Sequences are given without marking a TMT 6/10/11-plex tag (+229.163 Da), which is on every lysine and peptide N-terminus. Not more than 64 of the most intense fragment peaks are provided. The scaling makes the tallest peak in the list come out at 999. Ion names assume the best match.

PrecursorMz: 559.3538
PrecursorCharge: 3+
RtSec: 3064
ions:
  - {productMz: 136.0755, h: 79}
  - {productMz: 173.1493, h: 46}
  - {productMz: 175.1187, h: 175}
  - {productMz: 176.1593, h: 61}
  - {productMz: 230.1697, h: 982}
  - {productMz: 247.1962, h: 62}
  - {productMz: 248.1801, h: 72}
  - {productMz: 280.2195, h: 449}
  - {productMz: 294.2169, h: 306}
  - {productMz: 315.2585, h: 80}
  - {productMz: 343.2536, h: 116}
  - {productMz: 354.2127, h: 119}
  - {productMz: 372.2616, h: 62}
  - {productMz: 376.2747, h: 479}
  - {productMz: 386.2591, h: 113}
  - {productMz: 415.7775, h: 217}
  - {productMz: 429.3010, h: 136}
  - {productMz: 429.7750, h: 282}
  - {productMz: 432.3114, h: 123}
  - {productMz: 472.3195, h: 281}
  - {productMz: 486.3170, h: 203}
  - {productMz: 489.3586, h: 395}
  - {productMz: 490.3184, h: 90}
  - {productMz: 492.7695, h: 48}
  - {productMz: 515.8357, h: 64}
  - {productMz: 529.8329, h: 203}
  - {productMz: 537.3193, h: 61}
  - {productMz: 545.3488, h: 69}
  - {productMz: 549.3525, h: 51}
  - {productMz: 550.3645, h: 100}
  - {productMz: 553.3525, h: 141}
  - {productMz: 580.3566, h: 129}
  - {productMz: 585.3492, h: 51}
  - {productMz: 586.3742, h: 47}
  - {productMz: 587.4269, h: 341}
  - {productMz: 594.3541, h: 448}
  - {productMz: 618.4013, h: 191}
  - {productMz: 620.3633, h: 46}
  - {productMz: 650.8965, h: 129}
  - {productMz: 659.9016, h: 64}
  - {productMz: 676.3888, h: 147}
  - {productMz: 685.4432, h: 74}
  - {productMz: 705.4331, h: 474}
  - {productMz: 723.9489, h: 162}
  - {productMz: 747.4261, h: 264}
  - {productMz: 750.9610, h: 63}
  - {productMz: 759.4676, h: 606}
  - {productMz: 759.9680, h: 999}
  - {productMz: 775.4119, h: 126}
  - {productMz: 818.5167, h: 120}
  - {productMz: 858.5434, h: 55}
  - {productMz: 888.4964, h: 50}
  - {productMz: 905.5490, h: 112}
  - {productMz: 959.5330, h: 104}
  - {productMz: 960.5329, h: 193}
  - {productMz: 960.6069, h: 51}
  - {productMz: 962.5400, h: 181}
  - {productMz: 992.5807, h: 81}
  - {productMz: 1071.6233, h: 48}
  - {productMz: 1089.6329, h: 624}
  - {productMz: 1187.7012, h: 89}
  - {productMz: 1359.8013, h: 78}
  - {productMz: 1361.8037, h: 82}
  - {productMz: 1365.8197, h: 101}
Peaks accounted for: {"376.27": "y1", "489.36": "y2", "618.40": "y3", "705.43": "y4", "818.52": "y5", "905.55": "y6", "992.58": "y7", "1089.63": "y8", "587.43": "b1", "294.22": "b1^2", "386.26": "b3^2", "858.54": "b4", "429.78": "b4^2", "486.32": "b5^2", "529.83": "b6^2", "1187.70": "b7", "594.35": "b7^2", "650.90": "b8^2", "1071.62": "y8-18", "585.35": "b7-18^2", "553.35": "prec-18^3", "230.17": "tag ion"}
Sequence: KPSSLSELK
Probability correct: 0.99
Modified residues: only the fixed ones | Theoretical neutral mass: 1675.0489 Da | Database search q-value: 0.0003 | Protein: Rabconnectin-3B, isoform A (Rbcn-3B, Q9W543) | Observed mass: 1675.040 Da | Order not fixed by the main ion series: none

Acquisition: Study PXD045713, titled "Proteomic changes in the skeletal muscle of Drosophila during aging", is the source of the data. Taxonomy: Drosophila melanogaster. Experimental condition: run type: fraction series; strain: w1118; material: thorax (skeletal muscle), male; mixed conditions: age 1 week and 8 weeks; fraction: 4. Digestion: trypsin. Which instrument and fragmentation? Orbitrap Fusion and HCD.